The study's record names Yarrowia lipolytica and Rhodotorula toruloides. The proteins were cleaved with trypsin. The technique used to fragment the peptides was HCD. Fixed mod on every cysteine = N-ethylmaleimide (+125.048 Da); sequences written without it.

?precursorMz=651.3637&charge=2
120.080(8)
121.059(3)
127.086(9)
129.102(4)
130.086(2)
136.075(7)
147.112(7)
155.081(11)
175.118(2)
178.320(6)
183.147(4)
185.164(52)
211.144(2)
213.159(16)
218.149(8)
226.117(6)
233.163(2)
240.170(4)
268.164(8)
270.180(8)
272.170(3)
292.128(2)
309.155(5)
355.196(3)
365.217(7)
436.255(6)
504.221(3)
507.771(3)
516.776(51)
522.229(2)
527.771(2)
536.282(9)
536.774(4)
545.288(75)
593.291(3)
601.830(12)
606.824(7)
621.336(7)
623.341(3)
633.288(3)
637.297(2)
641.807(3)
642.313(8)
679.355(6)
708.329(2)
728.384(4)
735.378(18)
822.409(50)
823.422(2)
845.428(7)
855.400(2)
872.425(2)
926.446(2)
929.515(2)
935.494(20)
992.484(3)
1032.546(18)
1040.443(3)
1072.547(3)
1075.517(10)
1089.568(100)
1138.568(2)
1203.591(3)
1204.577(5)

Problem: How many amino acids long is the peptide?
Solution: Residue count: 13.

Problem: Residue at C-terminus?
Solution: Lysine (K).

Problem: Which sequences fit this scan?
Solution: VIGPLSNNAAFAK - very high

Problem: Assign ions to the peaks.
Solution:
y11: 1089.568
y11++: 545.288
a2: 185.164
y10++: 516.776
y8: 822.409
y9: 935.494
y7: 735.378
y10: 1032.546
b2: 213.159
y12++: 601.830
internal GP: 155.081
y11-H2O++: 536.282
internal GP-CO: 127.086
y2: 218.149
F immonium: 120.080
internal IGP: 268.164
b3: 270.180
y3: 365.217
y1: 147.112
y6: 621.336
y4: 436.255
internal PL-CO: 183.147
y1-H2O: 129.102
y11-NH3++: 536.774
y11-NH3: 1072.547
y10-H2O++: 507.771
internal GPLS: 355.196
y1-NH3: 130.086
internal PL: 211.144

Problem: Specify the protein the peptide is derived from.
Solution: RHTO0S06e02828g1_1 (RHTO0S_06e02828g, A0A061B3H8, Rhodotorula toruloides), residues 846 to 858 (shared; other genes: 2).